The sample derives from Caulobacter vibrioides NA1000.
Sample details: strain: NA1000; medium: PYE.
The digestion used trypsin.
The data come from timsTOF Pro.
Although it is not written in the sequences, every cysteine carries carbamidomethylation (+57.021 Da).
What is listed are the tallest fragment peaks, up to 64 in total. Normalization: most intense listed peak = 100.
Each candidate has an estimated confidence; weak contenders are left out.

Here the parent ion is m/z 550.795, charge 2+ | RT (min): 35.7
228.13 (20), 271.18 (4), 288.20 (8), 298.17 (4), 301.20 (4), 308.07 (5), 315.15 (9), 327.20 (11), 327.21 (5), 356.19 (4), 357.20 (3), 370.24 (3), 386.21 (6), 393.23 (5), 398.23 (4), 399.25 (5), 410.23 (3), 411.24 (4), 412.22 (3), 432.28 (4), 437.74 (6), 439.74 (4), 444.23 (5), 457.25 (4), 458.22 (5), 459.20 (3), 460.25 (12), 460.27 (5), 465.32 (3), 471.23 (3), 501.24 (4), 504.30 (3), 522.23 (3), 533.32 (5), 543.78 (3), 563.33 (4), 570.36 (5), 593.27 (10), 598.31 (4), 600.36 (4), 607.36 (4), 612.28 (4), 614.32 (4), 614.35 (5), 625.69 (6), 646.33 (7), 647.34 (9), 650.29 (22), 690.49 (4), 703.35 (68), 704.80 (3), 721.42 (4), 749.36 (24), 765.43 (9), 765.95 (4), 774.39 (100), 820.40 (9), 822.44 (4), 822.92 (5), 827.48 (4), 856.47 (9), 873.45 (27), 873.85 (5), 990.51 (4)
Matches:
* GAVVAGWGDLR	0.99
PTMs: none
Elemental formula: C49H77N15O14
Theoretical neutral mass: 1099.5774 Da
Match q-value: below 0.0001
Protein match: Capsular polysaccharide biosynthesis protein (CCNA_00668, A0A0H3C7I7)
Position in protein: 106-116
Stretches of unproven order: G1-V3, G8-D9, L10-R11
Ions assigned:
228.13  b3
288.20  y2
315.15  y5-17^2
327.21  b4
398.23  b5
460.25  y4
646.33  y5
703.35  y6
774.39  y7
873.45  y8